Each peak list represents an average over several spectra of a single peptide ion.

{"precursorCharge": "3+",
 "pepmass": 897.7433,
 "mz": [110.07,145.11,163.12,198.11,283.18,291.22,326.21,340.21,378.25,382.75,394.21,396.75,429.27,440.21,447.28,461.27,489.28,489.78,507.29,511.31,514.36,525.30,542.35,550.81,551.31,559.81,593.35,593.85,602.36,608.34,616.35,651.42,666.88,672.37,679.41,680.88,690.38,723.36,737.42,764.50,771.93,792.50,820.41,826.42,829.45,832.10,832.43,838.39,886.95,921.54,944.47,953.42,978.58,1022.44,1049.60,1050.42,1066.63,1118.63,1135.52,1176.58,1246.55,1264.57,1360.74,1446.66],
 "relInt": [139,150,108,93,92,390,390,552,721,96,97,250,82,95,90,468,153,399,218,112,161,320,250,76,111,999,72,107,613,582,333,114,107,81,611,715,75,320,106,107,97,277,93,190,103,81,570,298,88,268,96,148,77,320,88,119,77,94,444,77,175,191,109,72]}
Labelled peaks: 110.07: imm(H), 145.11: cleaved tag, 291.22: y1, 340.21: b4++, 378.25: y2, 396.75: b5++, 429.27: b2, 461.27: b6++, 489.28: y3-H2O, 489.78: b7++, 507.29: y3, 514.36: a3, 525.30: b8++, 542.35: b3, 559.81: b9-H3PO4++, 608.34: y4, 616.35: b10-H3PO4++, 651.42: a4, 679.41: b4, 680.88: b11-H3PO4++, 723.36: y5, 737.42: b12-H3PO4++, 764.50: a5, 792.50: b5, 838.39: y6, 921.54: b6, 953.42: y7, 1022.44: y8-H3PO4, 1049.60: b8, 1135.52: y9-H3PO4, 1264.57: y10-H3PO4, 1360.74: b11-H3PO4
Match: (+144.10)-RQLHIEGAS(+79.97)LELS(+79.97)DDDTESK(+144.10)
Estimated probability: 99%
Elemental formula: C100[13C]6H177N29[15N]2O46P2
Monoisotopic mass: 2690.2081 Da
Share of listed intensity explained: 70%
Protein match: Myosin-10 (Myh10, Q61879)
Species: Mus musculus
Residues whose order the peaks leave open: R1-Q2, S9-S13

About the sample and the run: The analysed material came from Mus musculus. Frag. method: HCD.